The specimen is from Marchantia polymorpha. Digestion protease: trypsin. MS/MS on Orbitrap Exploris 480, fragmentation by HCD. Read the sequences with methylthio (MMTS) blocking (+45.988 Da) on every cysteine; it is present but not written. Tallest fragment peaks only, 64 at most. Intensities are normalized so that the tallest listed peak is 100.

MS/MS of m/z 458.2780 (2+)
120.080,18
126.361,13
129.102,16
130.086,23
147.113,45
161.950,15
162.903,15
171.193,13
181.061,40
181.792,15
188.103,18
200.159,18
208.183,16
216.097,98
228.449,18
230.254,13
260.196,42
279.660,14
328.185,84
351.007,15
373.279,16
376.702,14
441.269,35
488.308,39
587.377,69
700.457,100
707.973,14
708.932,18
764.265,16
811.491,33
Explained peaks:
147.113 y1
260.196 y2
373.279 y3
488.308 y4
587.377 y5
700.457 y6
216.097 b2
129.102 y1-H2O
130.086 y1-NH3
811.491 y7-NH3
188.103 a2
328.185 int. LVD
441.269 int. LVDL
Likeliest peptide: SQLVDLLK [firm]
Modifications: none; Molecular formula: C41H74N10O13; Calculated monoisotopic mass: 914.5437 Da; Precursor mass error: -2.4 ppm; Bonds covered: 6 of 7; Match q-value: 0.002; Protein match: COR domain-containing protein (Mp_1g27080, A0AAF6AUR5); Residues: 555-562; Protein's organism: Marchantia polymorpha; Precursor neutral mass: 914.541 Da; Termini: one end was not made by the enzyme; Order not shown by the fragments: S1-Q2